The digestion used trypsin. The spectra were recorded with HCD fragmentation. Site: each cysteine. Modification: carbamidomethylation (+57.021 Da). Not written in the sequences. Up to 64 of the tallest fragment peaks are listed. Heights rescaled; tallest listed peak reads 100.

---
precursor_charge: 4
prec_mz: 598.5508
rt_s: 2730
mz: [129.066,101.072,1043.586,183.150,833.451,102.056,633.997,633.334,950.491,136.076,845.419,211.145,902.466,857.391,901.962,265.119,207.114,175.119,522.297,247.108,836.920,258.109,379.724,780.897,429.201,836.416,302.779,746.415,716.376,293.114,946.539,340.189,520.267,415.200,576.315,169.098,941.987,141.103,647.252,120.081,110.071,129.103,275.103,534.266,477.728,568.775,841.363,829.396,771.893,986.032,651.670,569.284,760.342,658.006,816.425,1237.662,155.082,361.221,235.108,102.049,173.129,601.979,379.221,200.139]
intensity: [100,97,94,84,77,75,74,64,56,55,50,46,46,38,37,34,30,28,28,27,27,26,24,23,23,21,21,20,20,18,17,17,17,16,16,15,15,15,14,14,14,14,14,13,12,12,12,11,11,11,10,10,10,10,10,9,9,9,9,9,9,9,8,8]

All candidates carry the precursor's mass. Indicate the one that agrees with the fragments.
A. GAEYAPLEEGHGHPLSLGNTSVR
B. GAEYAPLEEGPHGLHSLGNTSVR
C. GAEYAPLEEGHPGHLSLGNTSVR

Choice A (GAEYAPLEEGHGHPLSLGNTSVR). Matching b and y ions: 18 for A, 14 for B and 16 for C.

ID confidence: 99%
Peak identities:
129.066 → b2+
101.072 → a2+
1043.586 → y10+
183.150 → int PL-CO
833.451 → y8+
102.056 → imm. E
633.997 → y18+++
633.334 → y6+
950.491 → y18++
136.076 → imm. Y
845.419 → y16++
211.145 → int PL
902.466 → y17++ isotope
901.962 → y17++
265.119 → int EY-CO
207.114 → int YA-CO
175.119 → y1+
522.297 → y10++
836.920 → y16-NH3++
258.109 → b3+
780.897 → y15++
429.201 → int LEEG
836.416 → y16-H2O++
746.415 → y7+
716.376 → y14++
293.114 → int EY
946.539 → y9+
340.189 → int PLE
576.315 → y5+
169.098 → int AP
941.987 → y18-NH3++
141.103 → int AP-CO
110.071 → imm. H
275.103 → int EY-H2O
771.893 → y15-H2O++
816.425 → y8-NH3+
1237.662 → y12+
361.221 → y3+
235.108 → int YA